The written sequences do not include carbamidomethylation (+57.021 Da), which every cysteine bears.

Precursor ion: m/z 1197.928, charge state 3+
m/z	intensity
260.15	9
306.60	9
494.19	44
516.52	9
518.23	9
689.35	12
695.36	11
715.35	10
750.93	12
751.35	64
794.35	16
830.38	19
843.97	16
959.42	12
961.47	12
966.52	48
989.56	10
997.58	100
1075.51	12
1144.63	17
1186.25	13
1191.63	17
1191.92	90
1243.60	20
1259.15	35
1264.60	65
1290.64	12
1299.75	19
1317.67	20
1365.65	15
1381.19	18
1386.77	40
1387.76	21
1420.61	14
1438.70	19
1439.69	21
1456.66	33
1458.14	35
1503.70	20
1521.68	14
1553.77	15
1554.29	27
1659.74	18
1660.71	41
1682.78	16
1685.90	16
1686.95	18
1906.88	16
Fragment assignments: 997.58 (y9), 1299.75 (y12), 1386.77 (y13), 1685.90 (y16), 966.52 (y18++), 1259.15 (y23++), 1381.19 (y25++), 1438.70 (y26++), 715.35 (b6), 830.38 (b7), 959.42 (b8), 1659.74 (b14), 1191.92 (prec-NH3+++)
Matches:
1) KVEETQDEDDDELIFVGEISSSKPAISNILNR at M+1 | 0.90
PTMs: none | Matched intensity: 38% | Backbone bonds with an ion: 9 of 31 | Organism: Homo sapiens | Neutral mass: 3590.762 Da (M+1 peak) | Order not fixed by the main ion series: K1-Q6, D10-I14, F15-V16, G17-I19, S21-K23, P24-R32

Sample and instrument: Taxon: Homo sapiens. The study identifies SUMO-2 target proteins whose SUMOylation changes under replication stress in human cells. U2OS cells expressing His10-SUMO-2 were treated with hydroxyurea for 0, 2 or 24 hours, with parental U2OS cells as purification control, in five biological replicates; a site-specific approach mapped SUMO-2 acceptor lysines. Sample details: strain: U2OS; treatment: untreated; time: 0 h; extract: His10-SUMO-2 conjugate purification (denaturing). Protease: trypsin. Fragment ions were generated by HCD.